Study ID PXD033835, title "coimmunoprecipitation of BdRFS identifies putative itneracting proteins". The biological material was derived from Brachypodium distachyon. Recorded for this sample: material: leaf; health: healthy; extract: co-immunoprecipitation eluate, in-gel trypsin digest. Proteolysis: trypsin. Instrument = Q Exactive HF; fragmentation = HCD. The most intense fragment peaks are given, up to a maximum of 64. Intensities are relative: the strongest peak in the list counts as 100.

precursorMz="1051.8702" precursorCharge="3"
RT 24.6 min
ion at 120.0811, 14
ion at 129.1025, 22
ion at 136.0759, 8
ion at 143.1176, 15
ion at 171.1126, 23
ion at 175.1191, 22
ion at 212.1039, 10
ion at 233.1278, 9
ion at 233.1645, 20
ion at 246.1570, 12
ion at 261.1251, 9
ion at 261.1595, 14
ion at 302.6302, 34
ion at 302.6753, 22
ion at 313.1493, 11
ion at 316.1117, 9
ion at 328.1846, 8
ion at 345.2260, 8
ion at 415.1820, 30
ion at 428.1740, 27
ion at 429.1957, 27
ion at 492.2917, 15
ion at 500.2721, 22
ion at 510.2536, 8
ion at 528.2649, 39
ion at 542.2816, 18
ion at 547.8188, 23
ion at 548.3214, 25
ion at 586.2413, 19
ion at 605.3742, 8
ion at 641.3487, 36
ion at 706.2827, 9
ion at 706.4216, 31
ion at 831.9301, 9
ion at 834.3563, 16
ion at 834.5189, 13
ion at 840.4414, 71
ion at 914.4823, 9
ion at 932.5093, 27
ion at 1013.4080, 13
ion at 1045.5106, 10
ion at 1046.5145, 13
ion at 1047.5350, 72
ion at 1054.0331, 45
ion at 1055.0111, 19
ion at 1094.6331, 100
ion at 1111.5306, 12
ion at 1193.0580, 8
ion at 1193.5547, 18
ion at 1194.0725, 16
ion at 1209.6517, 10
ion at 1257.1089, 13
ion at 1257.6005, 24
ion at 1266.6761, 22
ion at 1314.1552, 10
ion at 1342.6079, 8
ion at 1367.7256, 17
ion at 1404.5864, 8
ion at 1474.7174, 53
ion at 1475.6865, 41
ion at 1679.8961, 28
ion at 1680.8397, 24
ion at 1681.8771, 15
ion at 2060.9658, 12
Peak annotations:
  175.1191 y1 +R
  246.1570 y2 +A
  345.2260 y3 +V
  492.2917 y4 +F
  605.3742 y5 +L
  706.4216 y6 +T
  834.5189 y7 +K
  1094.6331 y9 +PY
  547.8188 y9^2+
  1209.6517 y10 +D
  1266.6761 y11 +G
  1367.7256 y12 +T
  1679.8961 y15 +PNT
  840.4414 y15^2+
  1054.0331 y19^2+
  1111.5306 y20^2+ +D
  1193.0580 y21^2+ +Y
  1257.1089 y22^2+ +K
  171.1126 b2 +VA
  415.1820 b4 +ED
  528.2649 b5 +L
  641.3487 b6 +L
  932.5093 b8 +KY
  1047.5350 b9 +D
  1474.7174 b13
  831.9301 y15-NH3^2+
  1045.5106 y19-NH3^2+
  510.2536 b5-H2O
  914.4823 b8-H2O
  143.1176 a2
  500.2721 a5
  212.1039 internal-PN
  233.1278 internal-PY-CO
  233.1645 internal-LF-CO
  261.1251 internal-PY
  261.1595 internal-LF
  313.1493 internal-PQS
  316.1117 internal-AED
  428.1740 internal-DPQS
  429.1957 internal-AEDL
  586.2413 internal-PNTTGD
  120.0811 F immonium
  136.0759 Y immonium
  548.3214 y9^2+ M+1
  1193.5547 y21^2+ M+1
  1257.6005 y22^2+ M+1
Best candidate: VAEDLLKYDPQSDPNTTGDPYKTLFVAR (0.99)
Modified residues: none; Chemical formula: C141H217N35O47; Calculated monoisotopic mass: 3152.5666 Da; Error: +7.0 ppm; Precursor neutral mass: 3152.589 Da; Order taken from the database: V1-A2, E3-D4, P10-D13, P14-T16, P20-Y21